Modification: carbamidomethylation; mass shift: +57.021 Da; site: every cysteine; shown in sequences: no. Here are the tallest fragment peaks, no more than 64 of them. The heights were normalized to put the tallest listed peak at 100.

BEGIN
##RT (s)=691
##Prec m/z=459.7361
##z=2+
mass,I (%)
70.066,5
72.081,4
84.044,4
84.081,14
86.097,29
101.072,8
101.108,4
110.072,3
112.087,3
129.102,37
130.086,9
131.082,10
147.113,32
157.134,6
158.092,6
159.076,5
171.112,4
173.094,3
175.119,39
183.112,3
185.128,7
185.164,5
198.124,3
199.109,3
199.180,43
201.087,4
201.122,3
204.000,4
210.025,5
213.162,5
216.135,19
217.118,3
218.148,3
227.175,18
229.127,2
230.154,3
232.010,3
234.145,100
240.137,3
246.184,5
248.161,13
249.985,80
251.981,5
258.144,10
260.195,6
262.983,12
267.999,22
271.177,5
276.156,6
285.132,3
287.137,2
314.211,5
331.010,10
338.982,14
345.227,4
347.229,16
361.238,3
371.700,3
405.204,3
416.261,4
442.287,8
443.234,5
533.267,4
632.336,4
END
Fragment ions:
72.08 imm. V
84.04 imm. E-H2O
101.07 imm. Q
112.09 imm. R-NH3
131.08 a2
158.09 y1-NH3
159.08 b2
175.12 y1
287.14 b3
371.70 y6-H2O(2+)
405.20 y3
533.27 y4
632.34 y5
Call: SAQVQTER 90%
Mods: none
Elemental formula: C36H63N13O15
Monoisotopic mass: 917.4567 Da
Bond coverage: 5 of 7
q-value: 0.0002
From protein: Rootletin (Crocc, Q8CJ40)
Location: 1955-1962
Organism: Mus musculus

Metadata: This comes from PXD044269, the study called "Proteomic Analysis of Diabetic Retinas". The sample originates from Mus musculus. The study asks how diabetes changes the retinal proteome and O-glycoproteome in mice. Retinas from streptozotocin-induced diabetic and vehicle-treated control mice were taken 12 weeks after injection and analysed by global GeLC-MS/MS proteomics, with a separate O-glycan enriched workflow. Experimental condition: strain: C57BL/6J; material: retina; extract: global proteome (no glycan enrichment). Digestion protease: trypsin. The measurements used LTQ Orbitrap Velos as the mass spectrometer and HCD for fragmentation.